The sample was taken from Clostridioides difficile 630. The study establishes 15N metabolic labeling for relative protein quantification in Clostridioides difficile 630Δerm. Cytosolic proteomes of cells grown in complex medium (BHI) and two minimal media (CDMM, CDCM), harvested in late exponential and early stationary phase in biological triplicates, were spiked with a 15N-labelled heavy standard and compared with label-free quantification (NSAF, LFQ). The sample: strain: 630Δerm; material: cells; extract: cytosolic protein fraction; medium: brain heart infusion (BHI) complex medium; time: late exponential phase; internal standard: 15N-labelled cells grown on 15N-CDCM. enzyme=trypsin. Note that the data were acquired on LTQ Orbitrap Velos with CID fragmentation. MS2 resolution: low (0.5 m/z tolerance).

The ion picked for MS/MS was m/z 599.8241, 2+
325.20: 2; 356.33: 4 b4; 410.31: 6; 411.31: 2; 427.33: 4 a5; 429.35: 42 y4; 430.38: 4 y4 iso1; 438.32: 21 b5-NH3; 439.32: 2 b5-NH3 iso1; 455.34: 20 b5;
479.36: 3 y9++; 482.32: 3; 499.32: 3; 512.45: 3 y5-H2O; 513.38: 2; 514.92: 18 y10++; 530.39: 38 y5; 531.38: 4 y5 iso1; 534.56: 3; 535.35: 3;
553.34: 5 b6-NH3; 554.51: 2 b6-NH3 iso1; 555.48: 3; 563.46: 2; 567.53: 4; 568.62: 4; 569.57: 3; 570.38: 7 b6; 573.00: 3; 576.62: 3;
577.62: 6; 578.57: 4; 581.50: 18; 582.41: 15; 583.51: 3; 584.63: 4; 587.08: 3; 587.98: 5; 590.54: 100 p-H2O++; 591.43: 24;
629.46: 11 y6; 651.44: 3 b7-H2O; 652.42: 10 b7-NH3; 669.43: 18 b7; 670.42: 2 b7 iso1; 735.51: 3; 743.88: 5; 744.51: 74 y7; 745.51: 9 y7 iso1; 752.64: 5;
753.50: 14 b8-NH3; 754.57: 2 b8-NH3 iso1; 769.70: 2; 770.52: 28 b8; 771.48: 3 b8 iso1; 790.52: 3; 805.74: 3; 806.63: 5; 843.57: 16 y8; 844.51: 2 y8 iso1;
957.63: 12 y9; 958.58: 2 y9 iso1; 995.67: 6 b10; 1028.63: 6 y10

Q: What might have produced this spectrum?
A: GLANVDVTPQGK, almost certain

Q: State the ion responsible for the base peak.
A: The identity of the m/z 590.54 peak is p-H2O++: the whole peptide after loss of water.

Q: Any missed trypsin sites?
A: None were missed.